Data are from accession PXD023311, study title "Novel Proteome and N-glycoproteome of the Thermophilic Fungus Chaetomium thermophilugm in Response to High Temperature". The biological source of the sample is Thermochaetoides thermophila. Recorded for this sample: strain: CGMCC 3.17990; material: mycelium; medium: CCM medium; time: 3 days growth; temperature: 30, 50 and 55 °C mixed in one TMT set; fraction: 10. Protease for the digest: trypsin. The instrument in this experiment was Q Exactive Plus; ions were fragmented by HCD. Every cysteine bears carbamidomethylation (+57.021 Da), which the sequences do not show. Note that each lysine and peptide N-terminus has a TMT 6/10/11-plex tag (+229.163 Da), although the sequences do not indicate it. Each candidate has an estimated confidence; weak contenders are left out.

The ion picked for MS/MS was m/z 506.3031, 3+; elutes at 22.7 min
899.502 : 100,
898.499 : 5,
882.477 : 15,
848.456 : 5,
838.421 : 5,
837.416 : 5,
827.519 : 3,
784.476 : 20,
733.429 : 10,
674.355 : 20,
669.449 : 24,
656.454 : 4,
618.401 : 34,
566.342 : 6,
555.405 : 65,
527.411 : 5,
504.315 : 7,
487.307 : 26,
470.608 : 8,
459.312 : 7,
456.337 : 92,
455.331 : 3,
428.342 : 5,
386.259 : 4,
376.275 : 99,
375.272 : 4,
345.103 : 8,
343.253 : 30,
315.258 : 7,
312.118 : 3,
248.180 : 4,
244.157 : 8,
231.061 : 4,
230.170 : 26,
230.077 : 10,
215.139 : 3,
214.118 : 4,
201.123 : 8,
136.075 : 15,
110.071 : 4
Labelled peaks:
376.28 y1 +K
618.40 y3 +LE
733.43 y4 +D
848.46 y5 +D
343.25 b1 +I
456.34 b2 +I
555.41 b3 +V
669.45 b4 +N
784.48 b5 +D
899.50 b6 +D
487.31 y2-H2O
244.16 y2-H2O++
882.48 b6-NH3
315.26 a1
428.34 a2
527.41 a3
214.12 internal VN
230.08 internal ND
231.06 internal DD
345.10 internal NDD
230.17 tag ion
Call: IIVNDDLEK
Match confidence: 0.99
Error: -2.6 ppm